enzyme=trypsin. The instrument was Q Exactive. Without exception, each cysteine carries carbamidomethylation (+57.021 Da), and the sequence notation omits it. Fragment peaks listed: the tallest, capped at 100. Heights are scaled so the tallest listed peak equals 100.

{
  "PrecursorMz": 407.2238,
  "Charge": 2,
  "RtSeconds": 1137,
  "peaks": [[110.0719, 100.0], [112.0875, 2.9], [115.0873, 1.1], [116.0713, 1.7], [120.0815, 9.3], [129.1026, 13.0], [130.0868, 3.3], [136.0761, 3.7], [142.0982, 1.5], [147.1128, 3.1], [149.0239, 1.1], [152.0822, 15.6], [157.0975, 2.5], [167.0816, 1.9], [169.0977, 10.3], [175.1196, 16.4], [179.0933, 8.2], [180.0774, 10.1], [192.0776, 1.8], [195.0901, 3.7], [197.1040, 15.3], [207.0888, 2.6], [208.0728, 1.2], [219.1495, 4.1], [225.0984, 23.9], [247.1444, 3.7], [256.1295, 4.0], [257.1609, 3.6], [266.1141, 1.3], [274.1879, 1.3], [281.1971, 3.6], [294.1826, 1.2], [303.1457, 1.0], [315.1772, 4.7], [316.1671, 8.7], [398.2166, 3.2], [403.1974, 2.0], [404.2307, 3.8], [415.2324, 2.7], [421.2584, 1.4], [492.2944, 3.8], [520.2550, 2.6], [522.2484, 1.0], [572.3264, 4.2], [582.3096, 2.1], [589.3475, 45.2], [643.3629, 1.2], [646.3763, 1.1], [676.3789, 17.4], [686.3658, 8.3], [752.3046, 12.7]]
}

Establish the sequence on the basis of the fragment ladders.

The precursor is at m/z 407.2238, its charge is 2+, and its neutral mass is 812.433 Da.

y series, C-terminal residue first, counted from water plus a proton (19.018):
y1 175.1196: +156.1018 = R
y2 274.1879: +99.0683 = V
y3 421.2584: +147.0705 = F
y4 492.2944: +71.0360 = A
y5 589.3475: +97.0531 = P
y6 676.3789: +87.0314 = S
From the last y ion to the intact peptide (MH+): 137.06 = H

The match is HSPAFVR (calculated mass 812.429 Da).

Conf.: 99%
Assignments: [(110.0719, "immonium H"), (112.0875, "immonium R-NH3"), (120.0815, "immonium F"), (169.0977, "PA internal"), (175.1196, "y1"), (197.1040, "a2"), (207.0888, "b2-H2O"), (219.1495, "FV-CO internal"), (225.0984, "b2"), (247.1444, "FV internal"), (256.1295, "SPA internal"), (257.1609, "y2-NH3"), (274.1879, "y2"), (316.1671, "PAF internal"), (398.2166, "prec-H2O(2+)"), (403.1974, "SPAF internal"), (404.2307, "y3-NH3"), (415.2324, "PAFV internal"), (421.2584, "y3"), (492.2944, "y4"), (522.2484, "b5-H2O"), (572.3264, "y5-NH3"), (589.3475, "y5"), (676.3789, "y6")]